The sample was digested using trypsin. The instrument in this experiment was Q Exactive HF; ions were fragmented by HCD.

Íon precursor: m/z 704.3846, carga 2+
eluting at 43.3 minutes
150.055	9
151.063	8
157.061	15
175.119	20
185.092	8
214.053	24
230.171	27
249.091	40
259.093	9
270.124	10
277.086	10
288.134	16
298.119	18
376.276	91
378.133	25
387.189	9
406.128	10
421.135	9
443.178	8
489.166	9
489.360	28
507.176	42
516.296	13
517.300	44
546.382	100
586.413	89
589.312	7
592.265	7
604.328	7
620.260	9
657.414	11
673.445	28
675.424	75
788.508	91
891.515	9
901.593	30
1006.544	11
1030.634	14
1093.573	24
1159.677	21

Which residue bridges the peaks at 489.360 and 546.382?
The gap equals 57.022 and corresponds to glycine (G), which has a residue mass of 57.021.

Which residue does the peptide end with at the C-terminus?
Lysine, K.

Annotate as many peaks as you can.
y1 at 376.28, y2 at 489.36, y3 at 546.38, y4 at 675.42, y5 at 788.51, y6 at 901.59, y7 at 1030.63, y8 at 1159.68, b2 at 249.09, b3 at 378.13, b4 at 507.18, b5 at 620.26, y4-H2O at 657.41, b2-CH4SO at 185.09, b4-CH4SO at 443.18, b4-H2O at 489.17, a5 at 592.27, internal EE at 259.09, internal M(ox)E at 277.09, internal M(ox)EE at 406.13, cleaved tag at 230.17

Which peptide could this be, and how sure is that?
TM(ox)EEILEGLK(tmt) - confident

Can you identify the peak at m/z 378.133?
At m/z 378.133: b3, corresponding to the first 3 residues (TME), charge 1+.

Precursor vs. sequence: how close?
Using the theoretical m/z of 704.3838, one obtains an error of +1.2 ppm.

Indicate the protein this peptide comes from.
Serine protease inhibitor A3K (Serpina3k, P07759), residues 94 to 103.